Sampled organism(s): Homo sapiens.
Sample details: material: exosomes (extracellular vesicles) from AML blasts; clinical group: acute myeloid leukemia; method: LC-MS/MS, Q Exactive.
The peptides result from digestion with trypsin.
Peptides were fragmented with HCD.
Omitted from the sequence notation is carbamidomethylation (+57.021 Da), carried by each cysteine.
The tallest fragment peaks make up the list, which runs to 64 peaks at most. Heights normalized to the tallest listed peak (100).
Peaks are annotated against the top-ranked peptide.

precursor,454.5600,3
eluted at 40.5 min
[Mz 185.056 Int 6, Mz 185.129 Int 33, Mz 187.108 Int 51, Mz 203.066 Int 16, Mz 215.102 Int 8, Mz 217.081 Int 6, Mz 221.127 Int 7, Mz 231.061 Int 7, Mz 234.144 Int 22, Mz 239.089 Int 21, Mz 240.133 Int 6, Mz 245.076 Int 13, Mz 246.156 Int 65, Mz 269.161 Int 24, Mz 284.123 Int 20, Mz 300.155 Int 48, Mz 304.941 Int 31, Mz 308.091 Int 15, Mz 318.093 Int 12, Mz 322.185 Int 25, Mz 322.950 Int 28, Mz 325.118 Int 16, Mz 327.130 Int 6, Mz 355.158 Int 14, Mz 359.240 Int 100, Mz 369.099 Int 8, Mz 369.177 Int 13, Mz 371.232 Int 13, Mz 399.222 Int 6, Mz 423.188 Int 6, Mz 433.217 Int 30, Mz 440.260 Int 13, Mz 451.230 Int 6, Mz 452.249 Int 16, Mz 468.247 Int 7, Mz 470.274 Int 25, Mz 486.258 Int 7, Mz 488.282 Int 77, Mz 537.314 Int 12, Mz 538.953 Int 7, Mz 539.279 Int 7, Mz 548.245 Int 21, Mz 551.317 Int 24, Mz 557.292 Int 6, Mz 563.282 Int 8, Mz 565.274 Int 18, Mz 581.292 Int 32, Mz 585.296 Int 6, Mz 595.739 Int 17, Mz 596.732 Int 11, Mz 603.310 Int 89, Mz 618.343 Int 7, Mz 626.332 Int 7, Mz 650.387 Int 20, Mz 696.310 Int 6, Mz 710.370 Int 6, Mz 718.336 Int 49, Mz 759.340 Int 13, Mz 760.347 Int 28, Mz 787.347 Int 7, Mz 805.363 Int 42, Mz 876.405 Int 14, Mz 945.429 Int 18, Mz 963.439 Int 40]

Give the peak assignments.
ion	m/z
internal SD-H2O	185.056
b2	185.129
internal VS	187.108
internal SD	203.066
internal DV	215.102
internal DE-CO	217.081
internal DD	231.061
internal DE	245.076
y2	246.156
b3	300.155
internal SDD	318.093
y3	359.240
b4	399.222
b5-H2O	468.247
y4-H2O	470.274
b5	486.258
y4	488.282
b6-H2O	539.279
b6	557.292
y5-H2O	585.296
y5	603.310
y6	718.336
y7	805.363
y8	876.405
y9-H2O	945.429
y9	963.439

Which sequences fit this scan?
ALDVSASDDEIAR
Chance of being right: 99%

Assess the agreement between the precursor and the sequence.
That is an error of +8.2 ppm, since the calculated m/z is 454.5563.

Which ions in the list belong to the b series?
b2, b3, b4, b5 and b6.

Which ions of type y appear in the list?
y2, y3, y4, y5, y6, y7, y8 and y9.

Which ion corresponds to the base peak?
The peak at m/z 359.240 comes from y3, that is, the last 3 residues (IAR), charge 1+.